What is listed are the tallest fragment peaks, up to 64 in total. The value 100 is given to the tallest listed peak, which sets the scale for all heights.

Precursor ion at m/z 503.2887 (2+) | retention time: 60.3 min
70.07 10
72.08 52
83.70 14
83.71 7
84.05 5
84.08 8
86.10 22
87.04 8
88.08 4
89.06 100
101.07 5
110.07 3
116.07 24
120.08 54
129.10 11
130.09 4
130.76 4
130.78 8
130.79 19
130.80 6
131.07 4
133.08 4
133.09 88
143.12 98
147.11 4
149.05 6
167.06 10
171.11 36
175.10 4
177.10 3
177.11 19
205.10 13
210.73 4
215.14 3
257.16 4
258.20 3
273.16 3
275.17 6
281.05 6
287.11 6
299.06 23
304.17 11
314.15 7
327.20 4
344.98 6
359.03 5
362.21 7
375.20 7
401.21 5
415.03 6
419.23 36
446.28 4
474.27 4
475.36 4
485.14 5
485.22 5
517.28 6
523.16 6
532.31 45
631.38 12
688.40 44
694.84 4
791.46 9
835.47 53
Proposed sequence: AVFGVIGSQK [very high]
Modified residues: none
Bond coverage: 8 of 9
Assignments: 147.11 [y1], 275.17 [y2], 362.21 [y3], 419.23 [y4], 532.31 [y5], 631.38 [y6], 688.40 [y7], 835.47 [y8], 171.11 [b2], 375.20 [b4], 474.27 [b5], 129.10 [y1-H2O], 130.09 [y1-NH3], 257.16 [y2-H2O], 401.21 [y4-H2O], 143.12 [a2], 446.28 [a5], 205.10 [internal FG], 304.17 [internal VFG], 327.20 [internal GVIG], 72.08 [Imm-V], 84.05 [Imm-Q-NH3], 84.08 [Imm-K-NH3], 86.10 [Imm-L/I], 101.07 [Imm-Q], 120.08 [Imm-F]

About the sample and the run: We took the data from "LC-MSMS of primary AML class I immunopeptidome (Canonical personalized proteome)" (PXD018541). The material is from Homo sapiens. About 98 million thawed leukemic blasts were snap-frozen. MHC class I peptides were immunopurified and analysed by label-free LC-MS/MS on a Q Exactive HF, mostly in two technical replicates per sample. Experimental condition: material: leukemic blasts; clinical group: acute myeloid leukemia; extract: MHC class I peptides. No protease step here; the peptides were measured undigested. Tandem mass spectra were obtained on Q Exactive HF.